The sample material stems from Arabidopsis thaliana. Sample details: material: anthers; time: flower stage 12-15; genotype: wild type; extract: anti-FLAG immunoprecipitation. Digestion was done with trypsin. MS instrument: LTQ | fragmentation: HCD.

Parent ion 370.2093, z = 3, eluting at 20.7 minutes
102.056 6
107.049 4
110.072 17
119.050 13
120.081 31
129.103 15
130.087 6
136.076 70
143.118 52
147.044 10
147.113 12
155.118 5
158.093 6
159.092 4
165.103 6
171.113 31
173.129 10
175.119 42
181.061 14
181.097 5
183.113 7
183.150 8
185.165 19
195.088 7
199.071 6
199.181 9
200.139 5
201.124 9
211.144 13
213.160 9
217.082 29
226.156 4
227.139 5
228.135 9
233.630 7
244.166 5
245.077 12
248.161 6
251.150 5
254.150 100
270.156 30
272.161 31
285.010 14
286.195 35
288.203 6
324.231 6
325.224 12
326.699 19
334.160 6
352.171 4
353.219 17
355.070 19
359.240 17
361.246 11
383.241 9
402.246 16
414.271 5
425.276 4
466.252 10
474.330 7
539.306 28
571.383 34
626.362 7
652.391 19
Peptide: DEVIIHNIR
ID confidence: 0.99
Molecular formula: C48H81N15O15
Calculated mass: 1107.6037 Da
Mass error: +2.2 ppm
Explained intensity: 24%
Bond coverage: 7 of 8
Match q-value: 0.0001
Measured neutral mass: 1107.606 Da
Fragment matches:
m/z 102.06: Imm-E
m/z 110.07: Imm-H
m/z 158.09: y1-NH3+
m/z 175.12: y1+
m/z 217.08: a2+
m/z 245.08: b2+
m/z 270.16: y4++
m/z 288.20: y2+
m/z 326.70: y5++
m/z 383.24: y6++
m/z 402.25: y3+
m/z 539.31: y4+
m/z 652.39: y5+